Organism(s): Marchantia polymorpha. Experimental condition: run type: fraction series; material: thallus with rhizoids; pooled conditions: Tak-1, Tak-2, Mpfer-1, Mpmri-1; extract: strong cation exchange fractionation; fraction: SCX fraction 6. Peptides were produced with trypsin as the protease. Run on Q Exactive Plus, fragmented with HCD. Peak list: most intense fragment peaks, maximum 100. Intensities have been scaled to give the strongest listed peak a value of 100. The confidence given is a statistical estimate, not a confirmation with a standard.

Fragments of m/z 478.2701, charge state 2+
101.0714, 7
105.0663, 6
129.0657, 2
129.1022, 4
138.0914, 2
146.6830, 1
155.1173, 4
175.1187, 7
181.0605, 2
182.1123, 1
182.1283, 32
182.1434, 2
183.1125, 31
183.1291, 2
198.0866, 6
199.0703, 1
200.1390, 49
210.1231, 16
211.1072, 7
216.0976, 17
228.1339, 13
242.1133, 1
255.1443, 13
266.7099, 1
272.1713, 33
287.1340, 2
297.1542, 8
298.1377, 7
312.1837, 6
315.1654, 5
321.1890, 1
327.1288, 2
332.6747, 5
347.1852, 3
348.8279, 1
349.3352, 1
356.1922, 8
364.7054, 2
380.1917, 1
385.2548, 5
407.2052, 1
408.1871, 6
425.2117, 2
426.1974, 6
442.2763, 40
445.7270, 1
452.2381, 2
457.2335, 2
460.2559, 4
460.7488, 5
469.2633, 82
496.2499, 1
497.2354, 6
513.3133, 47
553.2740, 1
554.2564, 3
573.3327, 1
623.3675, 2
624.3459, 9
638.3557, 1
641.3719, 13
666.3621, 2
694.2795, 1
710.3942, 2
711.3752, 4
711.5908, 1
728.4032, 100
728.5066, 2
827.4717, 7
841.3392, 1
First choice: QVSQAGLPR
Conf.: 99%
PTMs: none; Chemical formula: C40H70N14O13; Calculated mass: 954.5247 Da; Share of listed intensity explained: 79%; Backbone bonds with an ion: 8 of 8; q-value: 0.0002; Measured neutral mass: 954.526 Da
Annotation: a1 at 101.0714, int(AG) at 129.0657, y1 at 175.1187, int(SQ-H2O) at 198.0866, a2 at 200.1390, b2-H2O at 210.1231, b2-NH3 at 211.1072, int(SQ) at 216.0976, b2 at 228.1339, y2-NH3 at 255.1443, y2 at 272.1713, int(SQA) at 287.1340, b3-H2O at 297.1542, b3-NH3 at 298.1377, b3 at 315.1654, y6(2+) at 321.1890, y7-NH3(2+) at 356.1922, y7(2+) at 364.7054, y3 at 385.2548, b4-H2O at 425.2117, b4-NH3 at 426.1974, y4 at 442.2763, precursor-H2O(2+) at 469.2633, b5-H2O at 496.2499, b5-NH3 at 497.2354, y5 at 513.3133, b6-H2O at 553.2740, b6-NH3 at 554.2564, y6-NH3 at 624.3459, y6 at 641.3719, b7-H2O at 666.3621, y7-H2O at 710.3942, y7-NH3 at 711.3752, y7 at 728.4032, y8 at 827.4717